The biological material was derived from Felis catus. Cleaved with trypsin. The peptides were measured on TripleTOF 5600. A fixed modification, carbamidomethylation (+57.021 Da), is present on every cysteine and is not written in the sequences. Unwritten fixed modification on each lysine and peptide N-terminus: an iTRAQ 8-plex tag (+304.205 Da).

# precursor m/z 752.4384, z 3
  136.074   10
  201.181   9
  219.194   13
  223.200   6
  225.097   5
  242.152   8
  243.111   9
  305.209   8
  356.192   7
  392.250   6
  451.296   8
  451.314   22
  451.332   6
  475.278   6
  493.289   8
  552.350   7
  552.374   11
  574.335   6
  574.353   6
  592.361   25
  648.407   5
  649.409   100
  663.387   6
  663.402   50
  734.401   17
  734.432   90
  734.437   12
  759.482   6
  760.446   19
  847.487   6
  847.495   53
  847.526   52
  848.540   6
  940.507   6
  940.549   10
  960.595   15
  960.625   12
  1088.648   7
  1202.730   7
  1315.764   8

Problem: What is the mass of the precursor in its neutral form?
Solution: Mass (neutral) 2254.293 Da, computed as (m/z − 1.00728) × 3.

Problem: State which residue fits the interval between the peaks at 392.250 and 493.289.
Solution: The interval measures 101.039 and matches threonine (T), residue mass 101.048.

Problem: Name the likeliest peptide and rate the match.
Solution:
1. STVAALLQNLYQPTK (0.99)

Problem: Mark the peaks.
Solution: 136.074 [imm Y], 242.152 [internal LQ], 243.111 [internal QN], 356.192 [internal LQN], 392.250 [b1], 451.314 [y1], 475.278 [b2-H2O], 493.289 [b2], 552.374 [y2], 574.353 [b3-H2O], 592.361 [b3], 649.409 [y3], 663.402 [b4], 734.437 [b5], 760.446 [y4-NH3], 847.526 [b6], 940.549 [y5], 960.595 [b7], 1088.648 [b8], 1315.764 [b10]

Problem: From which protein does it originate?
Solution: ABC-type antigen peptide transporter (TAP2, A0ABI8AHP7), residues 651 to 665.